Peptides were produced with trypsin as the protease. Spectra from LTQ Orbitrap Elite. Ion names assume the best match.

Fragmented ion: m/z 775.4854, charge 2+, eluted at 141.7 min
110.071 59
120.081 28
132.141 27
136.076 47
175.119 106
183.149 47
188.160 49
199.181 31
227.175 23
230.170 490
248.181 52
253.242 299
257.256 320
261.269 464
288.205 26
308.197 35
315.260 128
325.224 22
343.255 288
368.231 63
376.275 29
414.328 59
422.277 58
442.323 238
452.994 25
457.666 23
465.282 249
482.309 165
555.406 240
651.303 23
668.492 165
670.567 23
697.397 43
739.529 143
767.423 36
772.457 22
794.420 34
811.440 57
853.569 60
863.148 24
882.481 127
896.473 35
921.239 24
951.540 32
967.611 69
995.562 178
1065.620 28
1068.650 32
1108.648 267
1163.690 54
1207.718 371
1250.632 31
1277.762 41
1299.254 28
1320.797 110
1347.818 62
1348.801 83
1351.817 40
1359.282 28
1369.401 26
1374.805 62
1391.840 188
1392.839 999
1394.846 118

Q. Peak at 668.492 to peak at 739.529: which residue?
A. The spacing comes out at 71.037. That corresponds to alanine (A), residue mass 71.037.

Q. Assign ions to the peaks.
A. 175.119: y1, 288.205: y2, 482.309: y4, 697.397: y6, 811.440: y7, 882.481: y8, 995.562: y9, 1108.648: y10, 1207.718: y11, 343.255: b1, 442.323: b2, 555.406: b3, 668.492: b4, 739.529: b5, 853.569: b6, 967.611: b7, 1068.650: b8, 368.231: y3-NH3, 465.282: y4-NH3, 794.420: y7-NH3, 315.260: a1, 414.328: a2, 199.181: internal II-CO, 227.175: internal II, 308.197: internal PPL, 230.170: tag ion

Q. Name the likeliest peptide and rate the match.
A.
1. [TMT6plex]-LVIIANNTPPLR, 99%